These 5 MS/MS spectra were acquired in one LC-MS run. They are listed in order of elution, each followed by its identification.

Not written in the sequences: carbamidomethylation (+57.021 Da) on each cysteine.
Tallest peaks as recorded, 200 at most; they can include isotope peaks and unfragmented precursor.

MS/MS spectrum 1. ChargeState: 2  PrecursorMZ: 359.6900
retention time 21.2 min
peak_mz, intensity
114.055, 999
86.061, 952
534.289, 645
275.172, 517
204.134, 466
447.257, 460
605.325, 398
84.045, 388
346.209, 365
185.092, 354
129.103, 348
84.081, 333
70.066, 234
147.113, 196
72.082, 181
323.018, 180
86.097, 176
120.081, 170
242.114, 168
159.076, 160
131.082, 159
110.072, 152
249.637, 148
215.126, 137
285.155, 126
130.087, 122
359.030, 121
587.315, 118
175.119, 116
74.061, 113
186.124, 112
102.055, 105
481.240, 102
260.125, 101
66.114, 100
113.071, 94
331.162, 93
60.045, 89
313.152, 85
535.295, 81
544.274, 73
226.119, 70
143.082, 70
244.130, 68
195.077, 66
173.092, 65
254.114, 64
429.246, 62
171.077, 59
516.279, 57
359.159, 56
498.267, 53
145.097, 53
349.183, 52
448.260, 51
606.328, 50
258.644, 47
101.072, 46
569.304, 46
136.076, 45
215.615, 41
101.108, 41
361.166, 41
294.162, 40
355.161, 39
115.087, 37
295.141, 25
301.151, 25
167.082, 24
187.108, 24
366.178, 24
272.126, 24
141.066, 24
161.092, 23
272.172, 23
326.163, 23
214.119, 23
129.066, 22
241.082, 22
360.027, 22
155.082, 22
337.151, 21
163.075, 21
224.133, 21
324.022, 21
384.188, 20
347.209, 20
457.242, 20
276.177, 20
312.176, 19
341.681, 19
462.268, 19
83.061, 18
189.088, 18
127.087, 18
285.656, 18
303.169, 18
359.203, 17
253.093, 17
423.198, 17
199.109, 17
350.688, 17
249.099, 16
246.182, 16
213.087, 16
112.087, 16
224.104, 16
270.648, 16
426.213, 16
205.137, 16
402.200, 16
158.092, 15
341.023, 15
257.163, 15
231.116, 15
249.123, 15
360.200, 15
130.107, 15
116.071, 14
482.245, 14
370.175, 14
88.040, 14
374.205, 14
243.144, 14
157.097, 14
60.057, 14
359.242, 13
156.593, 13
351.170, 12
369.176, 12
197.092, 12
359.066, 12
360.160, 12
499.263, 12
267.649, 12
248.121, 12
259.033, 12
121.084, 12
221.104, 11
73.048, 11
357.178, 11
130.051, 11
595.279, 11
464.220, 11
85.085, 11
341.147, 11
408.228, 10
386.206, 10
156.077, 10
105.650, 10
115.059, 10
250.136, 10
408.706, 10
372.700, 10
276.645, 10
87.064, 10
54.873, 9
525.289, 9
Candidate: (ac)-AASTAAGK
Probability: 0.99
Other possibilities: none in contention
Explained intensity: 68%
Bonds covered: 7 of 7
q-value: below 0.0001
Taxon: Mus musculus
Fragment assignments:
m/z 147.113: y1
m/z 204.134: y2
m/z 275.172: y3
m/z 346.209: y4
m/z 447.257: y5
m/z 224.133: y5^2
m/z 534.289: y6
m/z 267.649: y6^2
m/z 605.325: y7
m/z 303.169: y7^2
m/z 114.055: b1
m/z 185.092: b2
m/z 272.126: b3
m/z 129.103: y1-18
m/z 130.087: y1-17
m/z 186.124: y2-18
m/z 187.108: y2-17
m/z 257.163: y3-18
m/z 429.246: y5-18
m/z 215.126: y5-18^2
m/z 516.279: y6-18
m/z 258.644: y6-18^2
m/z 587.315: y7-18
m/z 294.162: y7-18^2
m/z 167.082: b2-18
m/z 254.114: b3-18
m/z 355.161: b4-18
m/z 86.061: a1
m/z 157.097: a2
m/z 244.130: a3
m/z 350.688: precursor-18^2
m/z 101.072: internal AG-28
m/z 115.087: internal AA-28
m/z 129.066: internal AG
m/z 131.082: internal AS-28
m/z 141.066: internal AS-18
m/z 143.082: internal AA
m/z 145.097: internal TA-28
m/z 155.082: internal TA-18
m/z 159.076: internal AS
m/z 161.092: internal ST-28
m/z 171.077: internal ST-18
m/z 173.092: internal TA
m/z 189.088: internal ST
m/z 242.114: internal AST-18
m/z 260.125: internal AST
m/z 301.151: internal TAAG
m/z 331.162: internal ASTA
m/z 60.045: immonium S
m/z 74.061: immonium T
m/z 84.081: immonium K-17
m/z 101.108: immonium K
m/z 85.085: immonium K-17 13C
m/z 87.064: a1 13C
m/z 115.059: b1 13C
m/z 130.107: y1-18 13C
m/z 205.137: y2 13C
m/z 276.177: y3 13C
m/z 347.209: y4 13C
m/z 448.260: y5 13C
m/z 535.295: y6 13C
m/z 606.328: y7 13C

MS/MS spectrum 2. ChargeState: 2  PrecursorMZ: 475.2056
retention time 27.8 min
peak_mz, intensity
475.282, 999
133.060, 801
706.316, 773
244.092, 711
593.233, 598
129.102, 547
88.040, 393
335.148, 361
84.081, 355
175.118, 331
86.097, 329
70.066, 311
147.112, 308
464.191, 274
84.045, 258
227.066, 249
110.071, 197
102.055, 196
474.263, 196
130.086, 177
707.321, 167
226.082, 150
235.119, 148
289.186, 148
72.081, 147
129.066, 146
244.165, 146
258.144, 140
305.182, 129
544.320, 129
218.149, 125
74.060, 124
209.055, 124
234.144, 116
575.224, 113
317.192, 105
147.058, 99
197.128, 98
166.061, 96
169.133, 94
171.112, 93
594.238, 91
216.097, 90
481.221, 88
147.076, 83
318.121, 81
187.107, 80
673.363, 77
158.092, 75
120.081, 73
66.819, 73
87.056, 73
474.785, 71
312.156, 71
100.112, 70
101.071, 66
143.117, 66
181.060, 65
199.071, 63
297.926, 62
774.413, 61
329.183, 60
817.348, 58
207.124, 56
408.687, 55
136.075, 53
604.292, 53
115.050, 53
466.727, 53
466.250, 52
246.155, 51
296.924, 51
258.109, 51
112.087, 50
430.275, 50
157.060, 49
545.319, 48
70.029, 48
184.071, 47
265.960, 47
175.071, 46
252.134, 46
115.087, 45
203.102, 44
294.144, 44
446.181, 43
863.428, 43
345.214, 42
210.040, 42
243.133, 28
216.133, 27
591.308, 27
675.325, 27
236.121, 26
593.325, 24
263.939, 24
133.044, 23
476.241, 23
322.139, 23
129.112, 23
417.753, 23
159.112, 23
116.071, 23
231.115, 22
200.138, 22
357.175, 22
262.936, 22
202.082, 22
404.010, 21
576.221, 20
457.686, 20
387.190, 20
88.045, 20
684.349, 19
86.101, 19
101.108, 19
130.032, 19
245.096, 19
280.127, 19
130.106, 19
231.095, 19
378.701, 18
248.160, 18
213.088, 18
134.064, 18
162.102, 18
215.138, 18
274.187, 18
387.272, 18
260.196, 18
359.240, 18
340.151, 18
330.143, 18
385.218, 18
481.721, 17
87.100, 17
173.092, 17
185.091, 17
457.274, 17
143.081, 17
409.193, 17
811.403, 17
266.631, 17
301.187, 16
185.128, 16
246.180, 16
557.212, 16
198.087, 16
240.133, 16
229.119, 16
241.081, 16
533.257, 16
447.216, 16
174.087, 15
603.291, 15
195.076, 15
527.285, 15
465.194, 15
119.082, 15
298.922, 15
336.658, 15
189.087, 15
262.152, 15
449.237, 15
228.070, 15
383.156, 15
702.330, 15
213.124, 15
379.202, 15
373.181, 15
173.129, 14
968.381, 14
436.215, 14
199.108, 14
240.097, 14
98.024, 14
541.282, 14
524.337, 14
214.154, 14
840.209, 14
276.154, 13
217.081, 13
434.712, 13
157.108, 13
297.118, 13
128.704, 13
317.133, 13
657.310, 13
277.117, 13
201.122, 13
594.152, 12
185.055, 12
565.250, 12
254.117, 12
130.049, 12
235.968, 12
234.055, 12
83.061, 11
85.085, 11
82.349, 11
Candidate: DQLEECR
Probability: 0.99
Other possibilities: none in contention
Explained intensity: 37%
Bonds covered: 5 of 6
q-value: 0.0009
Taxon: Mus musculus
Fragment assignments:
m/z 175.118: y1
m/z 335.148: y2
m/z 464.191: y3
m/z 593.233: y4
m/z 297.118: y4^2
m/z 706.316: y5
m/z 244.092: b2
m/z 357.175: b3
m/z 157.108: y1-18
m/z 158.092: y1-17
m/z 318.121: y2-17
m/z 446.181: y3-18
m/z 575.224: y4-18
m/z 817.348: y6-17
m/z 408.687: y6-18^2
m/z 226.082: b2-18
m/z 227.066: b2-17
m/z 340.151: b3-17
m/z 88.040: a1
m/z 216.097: a2
m/z 329.183: a3
m/z 84.045: immonium E-18
m/z 86.097: immonium L/I
m/z 101.071: immonium Q
m/z 102.055: immonium E
m/z 112.087: immonium R-17
m/z 129.112: immonium R
m/z 133.044: immonium C(cam)
m/z 87.100: immonium L/I 13C
m/z 228.070: b2-17 13C
m/z 245.096: b2 13C
m/z 409.193: y6-18^2 13C
m/z 465.194: y3 13C
m/z 594.238: y4 13C
m/z 707.321: y5 13C

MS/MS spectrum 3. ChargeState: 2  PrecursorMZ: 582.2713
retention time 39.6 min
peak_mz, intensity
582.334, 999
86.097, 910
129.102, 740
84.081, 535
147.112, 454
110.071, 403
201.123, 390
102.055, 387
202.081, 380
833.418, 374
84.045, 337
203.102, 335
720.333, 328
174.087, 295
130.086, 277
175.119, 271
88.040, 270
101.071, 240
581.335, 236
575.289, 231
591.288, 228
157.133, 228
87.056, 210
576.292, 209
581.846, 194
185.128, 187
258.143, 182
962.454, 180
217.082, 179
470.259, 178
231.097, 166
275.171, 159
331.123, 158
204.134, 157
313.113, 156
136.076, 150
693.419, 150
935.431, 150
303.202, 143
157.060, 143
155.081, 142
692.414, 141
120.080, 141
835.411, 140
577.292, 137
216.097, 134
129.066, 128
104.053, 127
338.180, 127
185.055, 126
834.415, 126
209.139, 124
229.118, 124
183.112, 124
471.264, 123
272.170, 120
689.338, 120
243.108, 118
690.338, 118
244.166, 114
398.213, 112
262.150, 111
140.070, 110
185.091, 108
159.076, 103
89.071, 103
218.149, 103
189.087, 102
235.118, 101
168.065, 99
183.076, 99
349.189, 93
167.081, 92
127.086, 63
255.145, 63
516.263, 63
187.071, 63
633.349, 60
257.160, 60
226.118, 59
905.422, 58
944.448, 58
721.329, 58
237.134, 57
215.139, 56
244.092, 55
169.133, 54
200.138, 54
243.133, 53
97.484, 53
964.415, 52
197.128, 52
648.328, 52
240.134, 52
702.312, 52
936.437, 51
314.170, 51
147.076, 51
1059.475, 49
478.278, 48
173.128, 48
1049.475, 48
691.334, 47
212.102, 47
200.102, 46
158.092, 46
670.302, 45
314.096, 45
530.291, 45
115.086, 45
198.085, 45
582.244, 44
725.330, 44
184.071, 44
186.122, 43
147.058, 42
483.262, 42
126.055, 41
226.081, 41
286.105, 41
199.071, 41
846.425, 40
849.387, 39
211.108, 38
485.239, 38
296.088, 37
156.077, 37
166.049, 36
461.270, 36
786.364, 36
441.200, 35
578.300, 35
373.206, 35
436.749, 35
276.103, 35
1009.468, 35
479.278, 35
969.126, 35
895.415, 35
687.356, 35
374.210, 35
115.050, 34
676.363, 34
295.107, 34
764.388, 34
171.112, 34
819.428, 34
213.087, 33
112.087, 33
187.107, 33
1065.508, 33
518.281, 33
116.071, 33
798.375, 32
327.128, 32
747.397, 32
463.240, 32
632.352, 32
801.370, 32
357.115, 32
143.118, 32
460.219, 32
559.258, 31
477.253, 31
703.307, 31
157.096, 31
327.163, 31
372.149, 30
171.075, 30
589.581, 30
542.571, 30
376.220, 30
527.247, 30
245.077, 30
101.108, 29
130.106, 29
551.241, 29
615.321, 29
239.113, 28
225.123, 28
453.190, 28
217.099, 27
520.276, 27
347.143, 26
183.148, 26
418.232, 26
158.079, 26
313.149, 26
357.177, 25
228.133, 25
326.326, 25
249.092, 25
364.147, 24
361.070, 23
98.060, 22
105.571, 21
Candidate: NSELENQMAK
Probability: 0.99
Other possibilities: none in contention
Explained intensity: 37%
Bonds covered: 8 of 9
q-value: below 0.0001
Taxon: Mus musculus
Fragment assignments:
m/z 147.112: y1
m/z 218.149: y2
m/z 349.189: y3
m/z 477.253: y4
m/z 591.288: y5
m/z 720.333: y6
m/z 833.418: y7
m/z 962.454: y8
m/z 202.081: b2
m/z 331.123: b3
m/z 129.102: y1-18
m/z 130.086: y1-17
m/z 200.138: y2-18
m/z 201.123: y2-17
m/z 460.219: y4-17
m/z 944.448: y8-18
m/z 184.071: b2-18
m/z 185.055: b2-17
m/z 313.113: b3-18
m/z 314.096: b3-17
m/z 87.056: a1
m/z 174.087: a2
m/z 357.177: internal LEN
m/z 372.149: internal ENQ
m/z 84.045: immonium E-18
m/z 84.081: immonium K-17
m/z 86.097: immonium L/I
m/z 101.071: immonium Q
m/z 101.108: immonium K
m/z 102.055: immonium E
m/z 104.053: immonium M
m/z 130.106: y1-18 13C
m/z 834.415: y7 13C

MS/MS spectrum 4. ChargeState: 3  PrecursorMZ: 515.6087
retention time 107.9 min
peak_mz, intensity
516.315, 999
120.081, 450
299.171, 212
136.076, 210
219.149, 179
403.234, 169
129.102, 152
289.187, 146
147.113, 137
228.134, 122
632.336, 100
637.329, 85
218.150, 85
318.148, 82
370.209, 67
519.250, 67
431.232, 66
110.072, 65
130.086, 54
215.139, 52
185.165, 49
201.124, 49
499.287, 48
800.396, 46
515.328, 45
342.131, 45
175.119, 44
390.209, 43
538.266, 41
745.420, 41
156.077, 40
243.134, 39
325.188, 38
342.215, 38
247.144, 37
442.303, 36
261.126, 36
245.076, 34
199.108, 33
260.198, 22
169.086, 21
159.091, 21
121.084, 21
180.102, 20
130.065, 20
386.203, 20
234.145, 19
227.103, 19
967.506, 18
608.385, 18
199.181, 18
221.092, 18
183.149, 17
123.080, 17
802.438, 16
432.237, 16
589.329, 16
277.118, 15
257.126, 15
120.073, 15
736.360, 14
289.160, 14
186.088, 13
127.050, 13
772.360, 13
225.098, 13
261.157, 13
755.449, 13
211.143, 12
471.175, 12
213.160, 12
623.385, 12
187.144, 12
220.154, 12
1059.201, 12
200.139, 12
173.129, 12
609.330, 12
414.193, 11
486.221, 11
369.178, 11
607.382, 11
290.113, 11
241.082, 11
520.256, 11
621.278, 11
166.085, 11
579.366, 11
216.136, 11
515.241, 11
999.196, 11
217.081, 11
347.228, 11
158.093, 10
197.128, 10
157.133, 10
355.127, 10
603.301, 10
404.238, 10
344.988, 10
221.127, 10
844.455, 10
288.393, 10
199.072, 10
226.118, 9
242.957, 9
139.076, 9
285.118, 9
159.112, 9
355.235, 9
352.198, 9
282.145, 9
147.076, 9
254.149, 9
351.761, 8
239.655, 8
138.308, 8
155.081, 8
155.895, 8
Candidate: HSAELVYILESQR
Probability: 0.98
Other possibilities: none in contention
Explained intensity: 15%
Bonds covered: 8 of 12
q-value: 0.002
Taxon: Mus musculus
Fragment assignments:
m/z 175.119: y1
m/z 390.209: y3
m/z 519.250: y4
m/z 632.336: y5
m/z 745.420: y6
m/z 225.098: b2
m/z 538.266: b5
m/z 637.329: b6
m/z 800.396: b7
m/z 158.093: y1-17
m/z 110.072: immonium H
m/z 136.076: immonium Y
m/z 520.256: y4 13C

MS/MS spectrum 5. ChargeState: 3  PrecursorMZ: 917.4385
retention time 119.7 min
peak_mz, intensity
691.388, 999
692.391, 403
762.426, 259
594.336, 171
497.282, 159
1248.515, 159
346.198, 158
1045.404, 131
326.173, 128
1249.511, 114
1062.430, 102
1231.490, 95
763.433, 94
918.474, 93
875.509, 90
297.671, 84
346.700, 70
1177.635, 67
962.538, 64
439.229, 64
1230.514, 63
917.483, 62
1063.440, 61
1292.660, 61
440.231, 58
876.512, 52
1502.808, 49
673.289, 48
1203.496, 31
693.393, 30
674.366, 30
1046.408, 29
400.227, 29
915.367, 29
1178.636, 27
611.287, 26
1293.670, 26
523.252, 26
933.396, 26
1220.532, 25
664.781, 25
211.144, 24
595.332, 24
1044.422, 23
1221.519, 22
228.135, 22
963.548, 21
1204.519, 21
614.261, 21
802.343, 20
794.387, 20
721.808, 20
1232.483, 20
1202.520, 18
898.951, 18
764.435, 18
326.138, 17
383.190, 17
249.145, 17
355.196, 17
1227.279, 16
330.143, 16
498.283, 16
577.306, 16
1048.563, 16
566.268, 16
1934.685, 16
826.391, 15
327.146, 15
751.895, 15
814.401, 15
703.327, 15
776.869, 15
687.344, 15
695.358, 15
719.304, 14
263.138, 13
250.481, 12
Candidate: QNSHFSTMEWPIDGGTSLAPPPPQR
Probability: 0.99
Other possibilities: none in contention
Explained intensity: 84%
Bonds covered: 16 of 24
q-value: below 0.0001
Taxon: Mus musculus
Fragment assignments:
m/z 400.227: y3
m/z 497.282: y4
m/z 249.145: y4^2
m/z 594.336: y5
m/z 297.671: y5^2
m/z 691.388: y6
m/z 346.198: y6^2
m/z 762.426: y7
m/z 875.509: y8
m/z 962.538: y9
m/z 1177.635: y12
m/z 1292.660: y13
m/z 1502.808: y15
m/z 751.895: y15^2
m/z 330.143: b3
m/z 614.261: b5
m/z 802.343: b7
m/z 933.396: b8
m/z 1062.430: b9
m/z 1248.515: b10
m/z 673.289: b11^2
m/z 577.306: y5-17
m/z 674.366: y6-17
m/z 915.367: b8-18
m/z 1044.422: b9-18
m/z 1045.404: b9-17
m/z 1230.514: b10-18
m/z 1231.490: b10-17
m/z 664.781: b11-17^2
m/z 211.144: internal PI
m/z 326.173: internal PID
m/z 383.190: internal PIDG
m/z 346.700: y6^2 13C
m/z 498.283: y4 13C
m/z 692.391: y6 13C
m/z 693.393: y6 13C2
m/z 763.433: y7 13C
m/z 764.435: y7 13C2
m/z 876.512: y8 13C
m/z 963.548: y9 13C
m/z 1046.408: b9-17 13C
m/z 1063.440: b9 13C
m/z 1178.636: y12 13C
m/z 1232.483: b10-17 13C
m/z 1249.511: b10 13C
m/z 1293.670: y13 13C

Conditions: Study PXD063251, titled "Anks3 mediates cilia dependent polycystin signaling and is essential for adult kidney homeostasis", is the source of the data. Sampled organism(s): Mus musculus. Conditions of this sample: strain: Pkd1 flox/flox; Pax8rtTA; TetOCre; material: primary kidney cell culture; extract: anti-Anks3 immunoprecipitate, 75 kDa gel band. Cleavage enzyme: trypsin. MS/MS acquired on Q Exactive Plus.